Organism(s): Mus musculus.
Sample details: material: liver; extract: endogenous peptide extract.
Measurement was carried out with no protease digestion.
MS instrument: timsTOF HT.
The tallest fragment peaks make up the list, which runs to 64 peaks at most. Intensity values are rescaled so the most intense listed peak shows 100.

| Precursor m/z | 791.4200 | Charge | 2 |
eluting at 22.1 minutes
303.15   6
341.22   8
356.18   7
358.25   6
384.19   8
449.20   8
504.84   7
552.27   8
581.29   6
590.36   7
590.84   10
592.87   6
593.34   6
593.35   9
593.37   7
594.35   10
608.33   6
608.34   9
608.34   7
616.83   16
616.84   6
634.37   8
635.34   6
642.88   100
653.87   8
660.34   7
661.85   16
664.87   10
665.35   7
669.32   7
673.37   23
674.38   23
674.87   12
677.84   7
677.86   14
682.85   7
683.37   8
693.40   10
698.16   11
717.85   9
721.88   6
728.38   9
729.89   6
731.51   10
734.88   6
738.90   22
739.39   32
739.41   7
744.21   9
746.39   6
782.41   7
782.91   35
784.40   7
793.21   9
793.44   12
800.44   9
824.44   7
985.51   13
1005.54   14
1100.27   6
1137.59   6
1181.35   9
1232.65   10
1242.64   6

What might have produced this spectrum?
LNLQEYQSKKLMS
Estimated confidence: 0.99

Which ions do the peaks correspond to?
782.91: prec-NH3^2; 739.39: b12^2 isotope; 673.37: b11^2; 738.90: b12^2; 616.83: b10^2; 677.86: y11^2; 1232.65: b10; 693.40: y6; 341.22: b3; 782.41: prec-H2O^2; 734.88: y12^2; 729.89: b12-H2O^2; 581.29: b5-NH3

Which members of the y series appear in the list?
y6, y11 and y12.

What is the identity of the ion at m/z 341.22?
m/z 341.22: b3, the first 3 residues (LNL), charge 1+.

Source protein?
Succinate--CoA ligase [GDP-forming] subunit beta, mitochondrial (Suclg2, Q9Z2I8), residues 39 to 51.

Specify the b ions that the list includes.
b3, b10, b11 and b12.